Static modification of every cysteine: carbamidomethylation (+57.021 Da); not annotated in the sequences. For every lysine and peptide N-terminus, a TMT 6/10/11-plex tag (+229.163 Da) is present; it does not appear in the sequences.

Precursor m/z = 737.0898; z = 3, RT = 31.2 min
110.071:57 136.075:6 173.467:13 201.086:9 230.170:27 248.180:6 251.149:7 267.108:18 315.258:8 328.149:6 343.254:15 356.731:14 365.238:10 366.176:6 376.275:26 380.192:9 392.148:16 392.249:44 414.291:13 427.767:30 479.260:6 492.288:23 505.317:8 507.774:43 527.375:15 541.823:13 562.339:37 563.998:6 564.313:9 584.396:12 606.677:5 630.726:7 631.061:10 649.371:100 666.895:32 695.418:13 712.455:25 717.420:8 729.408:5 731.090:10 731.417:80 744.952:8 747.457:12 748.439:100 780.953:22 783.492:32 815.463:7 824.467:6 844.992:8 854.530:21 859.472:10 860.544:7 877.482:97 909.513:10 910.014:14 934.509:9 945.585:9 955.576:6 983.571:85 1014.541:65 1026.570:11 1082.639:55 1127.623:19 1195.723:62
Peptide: IALGQAAEVLHEVSGEK (0.99)
PTMs: only the fixed ones
Elemental formula: C92[13C]8H167N23[15N]2O30
Calculated monoisotopic mass: 2208.2520 Da
Error: -2.0 ppm
From protein: Coatomer subunit epsilon (CTHT_0052450, G0SDN9)
Residues: 50-66
Taxon: Chaetomium thermophilum
Order taken from the database: none
What each peak is: 110.071 Imm-H; 201.086 internal-AE; 230.170 tag ion; 251.149 internal-LH; 267.108 internal-HE; 315.258 a1; 343.254 b1; 366.176 internal-HEV; 376.275 y1; 380.192 internal-LHE; 414.291 b2; 479.260 internal-EVLH; 505.317 y2; 507.774 y7++; 527.375 b3; 562.339 y3; 564.313 y8++; 584.396 b4; 649.371 y4; 666.895 b11++; 712.455 b5; 731.090 p-H2O+++; 731.417 b12++; 748.439 y5; 780.953 b13++; 783.492 b6; 815.463 b14-H2O++; 824.467 b14++; 854.530 b7; 859.472 y6-H2O; 877.482 y6; 955.576 a8; 983.571 b8; 1014.541 y7; 1082.639 b9; 1127.623 y8; 1195.723 b10

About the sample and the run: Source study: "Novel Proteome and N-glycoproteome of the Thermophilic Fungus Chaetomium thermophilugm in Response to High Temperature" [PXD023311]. Material from Thermochaetoides thermophila was analysed. Recorded for this sample: strain: CGMCC 3.17990; material: mycelium; medium: CCM medium; time: 3 days growth; temperature: 30, 50 and 55 °C mixed in one TMT set; fraction: 2. Digestion of the proteins employed trypsin. Fragmentation by HCD; spectra measured on Q Exactive Plus.